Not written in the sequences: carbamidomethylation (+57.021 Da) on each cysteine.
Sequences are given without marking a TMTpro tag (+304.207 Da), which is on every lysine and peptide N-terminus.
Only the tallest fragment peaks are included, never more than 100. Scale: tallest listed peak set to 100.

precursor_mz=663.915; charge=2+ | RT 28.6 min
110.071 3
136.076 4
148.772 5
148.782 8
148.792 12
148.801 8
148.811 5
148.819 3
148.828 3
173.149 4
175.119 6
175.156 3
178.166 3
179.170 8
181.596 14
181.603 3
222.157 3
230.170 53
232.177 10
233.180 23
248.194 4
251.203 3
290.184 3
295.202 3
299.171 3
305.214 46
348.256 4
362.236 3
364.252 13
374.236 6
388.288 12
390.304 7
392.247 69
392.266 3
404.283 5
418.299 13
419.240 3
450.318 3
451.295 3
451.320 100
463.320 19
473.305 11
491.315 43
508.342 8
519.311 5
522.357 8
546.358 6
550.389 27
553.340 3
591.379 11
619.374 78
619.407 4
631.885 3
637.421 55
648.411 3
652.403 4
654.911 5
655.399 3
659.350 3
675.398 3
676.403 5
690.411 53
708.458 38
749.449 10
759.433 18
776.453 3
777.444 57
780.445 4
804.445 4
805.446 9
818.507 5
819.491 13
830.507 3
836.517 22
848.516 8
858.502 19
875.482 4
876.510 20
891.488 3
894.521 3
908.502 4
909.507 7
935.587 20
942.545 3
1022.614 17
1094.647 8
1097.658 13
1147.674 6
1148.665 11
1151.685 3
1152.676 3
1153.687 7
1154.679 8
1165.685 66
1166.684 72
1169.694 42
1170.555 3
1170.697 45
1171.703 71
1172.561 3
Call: SVQASVK
Conf.: 99%
Modified residues: only the fixed ones; Monoisotopic mass: 1325.8164 Da; Backbone bonds with an ion: 6 of 6; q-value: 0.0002; Protein: Peroxisomal bifunctional enzyme (Ehhadh, Q9DBM2); Neutral mass: 1325.815 Da; Order not shown by the fragments: none
Peak assignments: 451.320 -> y1+; 550.389 -> y2+; 637.421 -> y3+; 708.458 -> y4+; 836.517 -> y5+; 935.587 -> y6+; 392.247 -> b1+; 491.315 -> b2+; 619.374 -> b3+; 690.411 -> b4+; 777.444 -> b5+; 876.510 -> b6+; 619.407 -> y3-H2O+; 818.507 -> y5-H2O+; 819.491 -> y5-NH3+; 473.305 -> b2-H2O+; 759.433 -> b5-H2O+; 858.502 -> b6-H2O+; 364.252 -> a1+; 463.320 -> a2+; 591.379 -> a3+; 749.449 -> a5+; 848.516 -> a6+; 654.911 -> precursor-H2O++; 655.399 -> precursor-NH3++; 299.171 -> VQA internal; 305.214 -> whole tag

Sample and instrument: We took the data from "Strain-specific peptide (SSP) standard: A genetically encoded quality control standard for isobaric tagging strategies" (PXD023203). Origin (species): Mus musculus. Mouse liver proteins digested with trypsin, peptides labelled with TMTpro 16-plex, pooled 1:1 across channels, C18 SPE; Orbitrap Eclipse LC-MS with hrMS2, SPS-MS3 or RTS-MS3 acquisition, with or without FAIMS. Conditions of this sample: material: liver; mixed channels: liver from 8 mouse strains (129S1/SvImJ, A/J, C57BL/6J, CAST/EiJ, NOD/ShiLtJ, NZO/HlLtJ, PWK/PhJ, WSB/EiJ). The sample was digested using trypsin. Data were collected with HCD fragmentation on Orbitrap Eclipse.